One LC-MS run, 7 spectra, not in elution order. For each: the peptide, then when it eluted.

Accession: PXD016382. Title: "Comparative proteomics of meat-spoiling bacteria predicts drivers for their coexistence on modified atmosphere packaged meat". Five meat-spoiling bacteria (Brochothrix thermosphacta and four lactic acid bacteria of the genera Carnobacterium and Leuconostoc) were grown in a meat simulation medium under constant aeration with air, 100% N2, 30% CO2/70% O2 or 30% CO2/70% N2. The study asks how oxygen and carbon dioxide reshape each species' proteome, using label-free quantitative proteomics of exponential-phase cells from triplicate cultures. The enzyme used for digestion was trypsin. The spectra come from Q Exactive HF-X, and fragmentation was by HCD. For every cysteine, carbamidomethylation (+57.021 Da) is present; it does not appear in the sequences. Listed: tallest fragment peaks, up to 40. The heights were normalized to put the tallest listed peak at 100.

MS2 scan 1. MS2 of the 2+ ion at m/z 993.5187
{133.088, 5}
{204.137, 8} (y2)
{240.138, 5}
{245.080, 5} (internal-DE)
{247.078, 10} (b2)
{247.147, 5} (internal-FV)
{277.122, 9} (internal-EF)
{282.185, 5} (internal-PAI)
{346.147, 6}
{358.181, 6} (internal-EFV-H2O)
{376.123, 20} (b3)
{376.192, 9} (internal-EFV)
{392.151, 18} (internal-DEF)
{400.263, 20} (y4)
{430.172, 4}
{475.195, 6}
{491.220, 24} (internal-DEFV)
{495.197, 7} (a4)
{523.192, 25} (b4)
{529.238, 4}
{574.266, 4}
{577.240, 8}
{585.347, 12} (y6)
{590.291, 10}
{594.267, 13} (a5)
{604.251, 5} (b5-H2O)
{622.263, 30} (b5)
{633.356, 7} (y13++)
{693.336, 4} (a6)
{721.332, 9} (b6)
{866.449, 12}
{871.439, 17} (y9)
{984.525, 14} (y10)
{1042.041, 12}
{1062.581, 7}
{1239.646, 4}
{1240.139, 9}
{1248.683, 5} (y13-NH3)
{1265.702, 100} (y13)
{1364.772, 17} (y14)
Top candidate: MDEFVVPAIIGNDGQPVGK
Reliability: 99%
tR = 57.6 min

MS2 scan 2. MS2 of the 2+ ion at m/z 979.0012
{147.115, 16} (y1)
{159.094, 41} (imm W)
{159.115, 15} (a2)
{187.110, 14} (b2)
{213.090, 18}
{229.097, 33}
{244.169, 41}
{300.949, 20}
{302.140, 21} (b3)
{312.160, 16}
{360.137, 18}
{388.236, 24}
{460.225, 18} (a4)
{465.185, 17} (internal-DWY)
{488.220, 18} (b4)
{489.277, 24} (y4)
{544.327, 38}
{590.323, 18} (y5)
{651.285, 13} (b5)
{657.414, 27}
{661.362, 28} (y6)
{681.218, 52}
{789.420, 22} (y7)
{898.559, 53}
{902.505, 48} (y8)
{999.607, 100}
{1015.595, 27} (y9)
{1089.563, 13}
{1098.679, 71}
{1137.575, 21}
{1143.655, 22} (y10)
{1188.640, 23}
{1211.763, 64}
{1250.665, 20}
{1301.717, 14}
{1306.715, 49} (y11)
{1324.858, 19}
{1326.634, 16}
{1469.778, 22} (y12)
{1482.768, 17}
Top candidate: SVDWYYQILQATNDLK
Reliability: 99%
Another precursor seems to contribute: NNMANSLLVTGAILGVNVR (2+, m/z 978.55): 229.10 = b2 | 360.14 = b3 | 388.24 = y3 | 544.33 = y5 | 657.41 = y6 | 898.56 = y9 | 999.61 = y10 | 1098.68 = y11 | 1211.76 = y12
tR = 65.2 min

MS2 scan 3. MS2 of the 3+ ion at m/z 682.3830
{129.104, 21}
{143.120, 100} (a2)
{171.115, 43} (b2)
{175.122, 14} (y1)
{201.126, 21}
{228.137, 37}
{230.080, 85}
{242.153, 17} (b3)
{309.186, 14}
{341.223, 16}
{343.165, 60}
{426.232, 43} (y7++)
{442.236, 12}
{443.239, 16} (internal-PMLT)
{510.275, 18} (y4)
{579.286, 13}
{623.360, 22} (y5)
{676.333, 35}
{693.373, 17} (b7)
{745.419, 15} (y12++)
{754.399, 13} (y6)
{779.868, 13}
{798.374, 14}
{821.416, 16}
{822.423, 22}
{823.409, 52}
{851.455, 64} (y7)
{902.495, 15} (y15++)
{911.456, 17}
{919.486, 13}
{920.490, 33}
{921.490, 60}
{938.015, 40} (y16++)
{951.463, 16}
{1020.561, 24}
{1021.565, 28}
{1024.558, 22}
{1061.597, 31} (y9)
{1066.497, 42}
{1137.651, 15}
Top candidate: GIATNVHYKPLPMLTAYR
Reliability: 99%
Another precursor seems to contribute: LSVDQFSDGEIR (2+, m/z 683.35): 201.13 = b2 | 676.33 = y6 | 823.41 = y7 | 951.46 = y8 | 1066.50 = y9
tR = 47.2 min

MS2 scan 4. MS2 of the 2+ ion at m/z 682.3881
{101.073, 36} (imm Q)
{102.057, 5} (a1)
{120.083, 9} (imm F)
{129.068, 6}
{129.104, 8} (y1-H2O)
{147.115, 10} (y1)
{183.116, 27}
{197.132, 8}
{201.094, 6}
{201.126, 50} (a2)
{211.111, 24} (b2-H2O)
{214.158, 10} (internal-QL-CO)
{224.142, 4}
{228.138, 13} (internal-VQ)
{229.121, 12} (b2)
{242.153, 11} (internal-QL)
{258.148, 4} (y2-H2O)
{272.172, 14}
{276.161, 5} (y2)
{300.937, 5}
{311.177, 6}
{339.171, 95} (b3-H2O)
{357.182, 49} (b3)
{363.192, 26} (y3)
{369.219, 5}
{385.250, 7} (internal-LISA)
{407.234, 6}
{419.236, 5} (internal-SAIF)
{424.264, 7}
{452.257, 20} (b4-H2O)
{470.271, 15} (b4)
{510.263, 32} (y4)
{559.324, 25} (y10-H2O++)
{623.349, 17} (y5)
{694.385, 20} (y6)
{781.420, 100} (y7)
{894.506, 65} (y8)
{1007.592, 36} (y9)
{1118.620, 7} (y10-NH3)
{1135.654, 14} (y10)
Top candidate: EVQLISAIFSEK
Reliability: 99%
tR = 59.8 min

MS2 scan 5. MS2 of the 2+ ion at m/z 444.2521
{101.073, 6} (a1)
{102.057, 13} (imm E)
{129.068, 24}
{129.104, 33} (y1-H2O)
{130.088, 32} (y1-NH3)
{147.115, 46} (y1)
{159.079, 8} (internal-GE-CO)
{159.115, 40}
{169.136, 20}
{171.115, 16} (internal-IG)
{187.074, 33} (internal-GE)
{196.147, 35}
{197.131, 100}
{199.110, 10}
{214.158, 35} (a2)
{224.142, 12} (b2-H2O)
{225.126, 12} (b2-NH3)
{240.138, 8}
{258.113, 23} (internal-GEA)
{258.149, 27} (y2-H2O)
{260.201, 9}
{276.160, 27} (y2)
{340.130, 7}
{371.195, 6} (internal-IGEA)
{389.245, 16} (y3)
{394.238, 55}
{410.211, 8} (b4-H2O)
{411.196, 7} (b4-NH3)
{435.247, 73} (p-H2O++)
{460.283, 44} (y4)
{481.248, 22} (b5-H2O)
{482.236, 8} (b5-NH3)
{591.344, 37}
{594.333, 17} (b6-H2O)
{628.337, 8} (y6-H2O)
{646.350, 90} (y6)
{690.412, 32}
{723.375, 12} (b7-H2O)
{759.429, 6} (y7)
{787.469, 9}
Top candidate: QIGEALEK
Reliability: 99%
tR = 31.7 min

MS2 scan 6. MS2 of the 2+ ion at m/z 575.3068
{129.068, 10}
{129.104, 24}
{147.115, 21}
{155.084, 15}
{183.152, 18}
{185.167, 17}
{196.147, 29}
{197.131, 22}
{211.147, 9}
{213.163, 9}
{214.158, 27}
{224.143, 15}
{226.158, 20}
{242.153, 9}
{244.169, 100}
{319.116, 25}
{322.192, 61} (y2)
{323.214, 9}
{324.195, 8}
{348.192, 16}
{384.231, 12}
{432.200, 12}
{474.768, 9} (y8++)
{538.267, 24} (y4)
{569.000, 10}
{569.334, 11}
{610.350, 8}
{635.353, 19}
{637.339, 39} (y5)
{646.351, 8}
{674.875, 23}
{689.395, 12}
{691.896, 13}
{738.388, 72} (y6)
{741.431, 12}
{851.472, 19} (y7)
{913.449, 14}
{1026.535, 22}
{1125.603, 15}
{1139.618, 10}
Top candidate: SGGPLTVTDFR
Reliability: 99%
tR = 45.4 min

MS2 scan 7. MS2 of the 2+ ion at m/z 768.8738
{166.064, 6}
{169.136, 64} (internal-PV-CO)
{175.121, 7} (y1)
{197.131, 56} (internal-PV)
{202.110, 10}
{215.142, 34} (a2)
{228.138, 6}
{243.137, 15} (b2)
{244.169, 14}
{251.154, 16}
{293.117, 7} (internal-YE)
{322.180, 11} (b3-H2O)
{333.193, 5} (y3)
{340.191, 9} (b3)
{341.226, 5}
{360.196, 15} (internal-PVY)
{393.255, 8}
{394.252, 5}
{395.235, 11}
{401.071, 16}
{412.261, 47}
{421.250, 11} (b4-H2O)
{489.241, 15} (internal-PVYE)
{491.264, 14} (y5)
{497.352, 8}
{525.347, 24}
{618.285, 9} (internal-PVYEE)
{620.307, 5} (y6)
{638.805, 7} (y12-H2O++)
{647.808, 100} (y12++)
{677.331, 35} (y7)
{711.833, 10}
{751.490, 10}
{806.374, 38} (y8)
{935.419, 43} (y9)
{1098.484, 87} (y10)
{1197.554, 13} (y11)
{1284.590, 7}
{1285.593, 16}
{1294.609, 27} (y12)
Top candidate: ELPVYEEGESAASR
Reliability: 99%
tR = 39.2 min